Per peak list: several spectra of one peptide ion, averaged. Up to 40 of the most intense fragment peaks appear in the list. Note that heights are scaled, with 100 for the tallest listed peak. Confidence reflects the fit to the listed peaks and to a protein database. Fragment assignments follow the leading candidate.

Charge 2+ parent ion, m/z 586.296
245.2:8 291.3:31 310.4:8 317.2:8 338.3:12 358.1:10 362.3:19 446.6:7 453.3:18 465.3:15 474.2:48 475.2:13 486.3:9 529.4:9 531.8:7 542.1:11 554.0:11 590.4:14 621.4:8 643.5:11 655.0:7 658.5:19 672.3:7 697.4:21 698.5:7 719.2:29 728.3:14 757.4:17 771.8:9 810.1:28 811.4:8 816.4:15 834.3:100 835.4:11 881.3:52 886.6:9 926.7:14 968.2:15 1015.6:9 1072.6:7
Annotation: y3+ (291.3), a3+ (310.4), b3+ (338.3), y4+ (362.3), b4+ (453.3), y9++ (474.2), y6+ (590.4), b6+ (697.4), b6+ iso1 (698.5), y7+ (719.2), y8-H2O+ (816.4), y8+ (834.3), y8+ iso1 (835.4), b8+ (881.3)
Putative peptide: Q[Gln->pyro-Glu]IIDEDLASGK
Conf.: high, 99%
Monoisotopic mass: 1170.5768 Da; Matched intensity: 57%; Bonds covered: 7 of 10

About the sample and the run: organism=Escherichia coli. Fragment ions were generated by CID. Fragment tolerance: 0.5 m/z.